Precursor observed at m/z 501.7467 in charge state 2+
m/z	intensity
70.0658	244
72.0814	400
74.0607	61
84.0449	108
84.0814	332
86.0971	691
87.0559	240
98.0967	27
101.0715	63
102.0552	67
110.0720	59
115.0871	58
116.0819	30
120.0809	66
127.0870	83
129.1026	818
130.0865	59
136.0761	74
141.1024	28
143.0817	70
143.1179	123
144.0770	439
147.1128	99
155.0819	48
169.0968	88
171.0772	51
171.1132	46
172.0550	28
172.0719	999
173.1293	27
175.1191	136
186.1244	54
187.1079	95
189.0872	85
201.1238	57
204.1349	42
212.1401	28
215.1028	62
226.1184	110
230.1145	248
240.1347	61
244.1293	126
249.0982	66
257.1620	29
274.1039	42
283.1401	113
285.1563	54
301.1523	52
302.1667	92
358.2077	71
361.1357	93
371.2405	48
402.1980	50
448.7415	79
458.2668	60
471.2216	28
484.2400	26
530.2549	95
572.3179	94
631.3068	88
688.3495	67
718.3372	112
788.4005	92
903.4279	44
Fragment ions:
y1: 175.1191
y3: 371.2405
y4: 458.2668
y5: 572.3179
y7: 788.4005
y8: 903.4279
b2: 215.1028
y2-NH3: 257.1620
a2: 187.1079
P immonium: 70.0658
V immonium: 72.0814
E-H2O immonium: 84.0449
N immonium: 87.0559
E immonium: 102.0552
Possible identities: {"VDSENSPVR": "firm"}
Mods: none
Intensity explained: 21%
Backbone bonds with an ion: 6 of 8
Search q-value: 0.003
Stretches of unproven order: S3-E4, P7-V8

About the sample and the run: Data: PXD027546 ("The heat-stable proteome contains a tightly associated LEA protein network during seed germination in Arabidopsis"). The specimen is from Arabidopsis thaliana. Heat-stable protein fraction (95 °C, 10 min); filter-aided urea digestion with trypsin/Lys-C; C18 desalting; nanoLC on a PepMap C18 25 cm column with a 120 min gradient; Q Exactive HF, data-dependent top-10 positive-mode acquisition. The peptides result from digestion with trypsin. MS/MS on Q Exactive HF, fragmentation by HCD.